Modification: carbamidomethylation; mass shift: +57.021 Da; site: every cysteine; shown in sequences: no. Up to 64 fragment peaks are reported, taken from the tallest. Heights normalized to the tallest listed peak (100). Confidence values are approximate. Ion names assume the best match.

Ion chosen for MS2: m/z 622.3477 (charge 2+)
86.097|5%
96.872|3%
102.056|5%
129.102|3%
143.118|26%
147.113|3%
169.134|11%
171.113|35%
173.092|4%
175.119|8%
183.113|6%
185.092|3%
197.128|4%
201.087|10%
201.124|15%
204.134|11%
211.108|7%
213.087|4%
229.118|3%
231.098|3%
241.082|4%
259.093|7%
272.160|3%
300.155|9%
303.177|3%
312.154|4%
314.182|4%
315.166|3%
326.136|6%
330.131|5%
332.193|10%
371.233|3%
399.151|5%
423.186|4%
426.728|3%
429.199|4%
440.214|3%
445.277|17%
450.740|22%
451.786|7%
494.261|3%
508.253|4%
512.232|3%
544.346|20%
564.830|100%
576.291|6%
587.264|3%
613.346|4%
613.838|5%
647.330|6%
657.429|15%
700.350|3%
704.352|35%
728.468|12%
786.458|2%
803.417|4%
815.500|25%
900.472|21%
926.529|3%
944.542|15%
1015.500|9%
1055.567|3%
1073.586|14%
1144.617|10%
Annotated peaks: immonium L/I (86.097), immonium E (102.056), y1-H2O+ (129.102), a2+ (143.118), y1+ (147.113), b2+ (171.113), internal AE-CO (173.092), internal AE (201.087), y2+ (204.134), internal EE-CO (231.098), internal EE-H2O (241.082), internal EE (259.093), a3+ (272.160), b3+ (300.155), y3-H2O+ (314.182), y3-NH3+ (315.166), internal AEE (330.131), y3+ (332.193), b4+ (429.199), y4+ (445.277), y5+ (544.346), b6+ (587.264), precursor-H2O++ (613.346), precursor-NH3++ (613.838), y6+ (657.429), b7+ (700.350), y7+ (728.468), y8+ (815.500), y9-H2O+ (926.529), y9+ (944.542), y10-H2O+ (1055.567), y10+ (1073.586), y11+ (1144.617)
What it could be:
1. VAEESAIVLQGK (prob. 0.99)
Mods: none; Molecular formula: C54H94N14O19; Monoisotopic mass: 1242.6820 Da; Precursor mass error: -0.9 ppm; Termini: one end was not made by the enzyme

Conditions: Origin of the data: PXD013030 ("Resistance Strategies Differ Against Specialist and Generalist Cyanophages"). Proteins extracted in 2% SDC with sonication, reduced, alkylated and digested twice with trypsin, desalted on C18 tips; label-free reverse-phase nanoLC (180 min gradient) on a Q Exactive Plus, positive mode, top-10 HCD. The sample: organism: Synechococcus; treatment: cyanophage infection. Protease: trypsin. Ion dissociation was performed by HCD.